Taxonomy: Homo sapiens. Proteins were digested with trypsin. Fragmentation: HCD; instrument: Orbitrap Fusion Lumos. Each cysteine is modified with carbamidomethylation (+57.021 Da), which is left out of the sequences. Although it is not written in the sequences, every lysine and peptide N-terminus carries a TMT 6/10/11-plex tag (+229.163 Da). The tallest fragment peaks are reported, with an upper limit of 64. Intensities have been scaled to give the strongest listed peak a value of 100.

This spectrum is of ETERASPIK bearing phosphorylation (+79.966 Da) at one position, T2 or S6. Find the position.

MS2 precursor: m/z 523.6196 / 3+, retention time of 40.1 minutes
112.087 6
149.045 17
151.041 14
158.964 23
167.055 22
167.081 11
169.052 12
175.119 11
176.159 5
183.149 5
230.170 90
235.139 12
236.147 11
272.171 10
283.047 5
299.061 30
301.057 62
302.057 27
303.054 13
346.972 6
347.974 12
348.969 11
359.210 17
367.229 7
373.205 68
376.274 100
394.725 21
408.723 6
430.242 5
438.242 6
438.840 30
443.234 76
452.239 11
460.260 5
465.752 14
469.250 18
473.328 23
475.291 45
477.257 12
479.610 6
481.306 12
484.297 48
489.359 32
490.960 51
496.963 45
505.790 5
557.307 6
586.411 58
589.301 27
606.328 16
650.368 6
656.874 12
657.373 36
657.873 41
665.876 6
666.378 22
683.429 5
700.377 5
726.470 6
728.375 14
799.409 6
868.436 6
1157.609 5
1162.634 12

Putting the modification on S6 matches b4^2 at 373.205, b5^2 at 408.723 and b3 at 589.301; putting it on T2 does not. The modification is assigned to S6: ETERAS(ph)PIK.

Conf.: almost certain
Identified fragments: 112.087 [immonium R-NH3], 230.170 [cleaved tag], 359.210 [b1], 373.205 [b4^2], 376.274 [y1], 408.723 [b5^2], 443.234 [b6-H3PO4^2], 460.260 [b2], 489.359 [y2], 490.960 [p-H3PO4^3], 586.411 [y3], 589.301 [b3], 726.470 [y5-H3PO4], 728.375 [b4-NH3], 799.409 [b5-NH3]